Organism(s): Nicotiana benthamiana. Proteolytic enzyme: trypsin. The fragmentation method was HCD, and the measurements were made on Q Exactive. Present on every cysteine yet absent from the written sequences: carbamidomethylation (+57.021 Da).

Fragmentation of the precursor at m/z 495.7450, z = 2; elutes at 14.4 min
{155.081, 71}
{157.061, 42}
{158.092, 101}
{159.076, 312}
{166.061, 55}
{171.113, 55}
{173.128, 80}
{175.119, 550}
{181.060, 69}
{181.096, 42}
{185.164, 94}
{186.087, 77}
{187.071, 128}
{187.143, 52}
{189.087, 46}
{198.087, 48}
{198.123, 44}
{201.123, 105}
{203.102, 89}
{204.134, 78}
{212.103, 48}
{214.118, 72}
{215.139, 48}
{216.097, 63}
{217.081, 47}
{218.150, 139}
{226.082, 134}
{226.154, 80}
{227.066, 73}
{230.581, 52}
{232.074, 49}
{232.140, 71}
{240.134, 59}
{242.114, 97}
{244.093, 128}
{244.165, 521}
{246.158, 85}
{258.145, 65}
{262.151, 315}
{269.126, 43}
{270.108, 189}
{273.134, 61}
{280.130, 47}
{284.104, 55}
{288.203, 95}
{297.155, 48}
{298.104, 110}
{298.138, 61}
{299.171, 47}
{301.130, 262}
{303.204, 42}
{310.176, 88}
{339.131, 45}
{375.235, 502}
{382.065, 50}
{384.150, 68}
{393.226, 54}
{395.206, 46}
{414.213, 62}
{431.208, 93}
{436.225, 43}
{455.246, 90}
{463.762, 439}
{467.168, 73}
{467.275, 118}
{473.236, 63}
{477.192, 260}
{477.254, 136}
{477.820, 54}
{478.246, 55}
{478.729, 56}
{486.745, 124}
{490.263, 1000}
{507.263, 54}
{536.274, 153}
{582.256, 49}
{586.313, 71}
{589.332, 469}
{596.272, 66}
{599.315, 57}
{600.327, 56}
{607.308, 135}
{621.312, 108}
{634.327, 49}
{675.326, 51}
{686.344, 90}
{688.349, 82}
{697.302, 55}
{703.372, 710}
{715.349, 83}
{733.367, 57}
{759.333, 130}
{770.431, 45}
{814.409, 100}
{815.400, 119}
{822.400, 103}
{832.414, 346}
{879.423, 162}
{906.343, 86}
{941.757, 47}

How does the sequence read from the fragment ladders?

The uncharged mass of the precursor at m/z 495.7450 (2+) is 989.475 Da.

y ladder (C-terminus first), start = water + proton (19.018):
y1 175.119: +156.101 = R
y2 262.151: +87.032 = S
y3 375.235: +113.084 = L/I
y4 490.263: +115.028 = D
y5 589.332: +99.069 = V
y6 703.372: +114.040 = N
y7 832.414: +129.042 = E
The last y ion falls 158.07 short of MH+, which corresponds to perhaps A + S, or G + T (order unknown)

Partial sequence: {158.07}ENVDLSR. Read L as L or I.

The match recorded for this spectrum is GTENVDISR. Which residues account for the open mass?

158.07 Da is GT, whose residues add up to 158.069.
Its calculated mass is 989.478 Da, and the precursor gives 989.475.

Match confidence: 99%
Peak labels:
175.12	y1+
262.15	y2+
375.24	y3+
490.26	y4+
589.33	y5+
703.37	y6+
832.41	y7+
159.08	b2+
158.09	y1-NH3+
473.24	y4-NH3+
686.34	y6-NH3+
814.41	y7-H2O+
270.11	b3-H2O+
384.15	b4-H2O+
486.75	prec-H2O++
173.13	int IS-CO
201.12	int IS
214.12	int NV
216.10	int EN-CO
226.08	int EN-H2O
244.09	int EN